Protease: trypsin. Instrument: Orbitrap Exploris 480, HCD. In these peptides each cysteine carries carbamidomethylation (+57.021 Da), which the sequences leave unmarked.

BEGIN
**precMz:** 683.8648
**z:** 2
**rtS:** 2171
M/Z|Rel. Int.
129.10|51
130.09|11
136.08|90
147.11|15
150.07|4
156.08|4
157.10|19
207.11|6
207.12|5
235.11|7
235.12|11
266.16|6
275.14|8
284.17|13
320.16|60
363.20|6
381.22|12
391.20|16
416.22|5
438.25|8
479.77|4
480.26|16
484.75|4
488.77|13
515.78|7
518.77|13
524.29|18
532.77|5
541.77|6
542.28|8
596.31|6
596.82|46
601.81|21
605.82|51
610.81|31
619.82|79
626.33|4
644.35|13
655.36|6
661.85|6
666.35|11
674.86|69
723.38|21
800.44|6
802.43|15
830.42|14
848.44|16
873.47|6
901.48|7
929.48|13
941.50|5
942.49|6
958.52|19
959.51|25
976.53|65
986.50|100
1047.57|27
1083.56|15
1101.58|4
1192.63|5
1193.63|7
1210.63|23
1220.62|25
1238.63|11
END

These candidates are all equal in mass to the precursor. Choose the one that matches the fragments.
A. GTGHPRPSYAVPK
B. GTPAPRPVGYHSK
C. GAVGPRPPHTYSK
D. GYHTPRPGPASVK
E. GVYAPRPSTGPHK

The answer is GVYAPRPSTGPHK, option E.

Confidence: 99%
Marked peaks:
- b10+, 986.50
- imm Y, 136.08
- precursor-H2O++, 674.86
- y9+, 976.53
- b3+, 320.16
- a2+, 129.10
- y11++, 605.82
- y11-H2O++, 596.82
- b12++, 610.81
- y10+, 1047.57
- y9-NH3+, 959.51
- b12+, 1220.62
- y11+, 1210.63
- y7+, 723.38
- b12-H2O++, 601.81
- y9-H2O+, 958.52
- b2+, 157.10
- y10++, 524.29
- b4+, 391.20
- y9-NH3++, 480.26
- y1+, 147.11
- b11+, 1083.56
- y2+, 284.17
- b9+, 929.48
- b6+, 644.35
- y9++, 488.77
- y3+, 381.22
- internal PH, 235.12
- y1-NH3+, 130.09
- b11++, 542.28
- y4+, 438.25
- y10-NH3++, 515.78
- internal YA, 235.11
- y12++, 655.36
- internal PRPSTG, 596.31
- internal YA-CO, 207.11
- y2-H2O+, 266.16
- a4+, 363.20
- y11-H2O+, 1192.63
- internal PH-CO, 207.12
- y9-H2O++, 479.77
- b10-H2O++, 484.75
- y6+, 626.33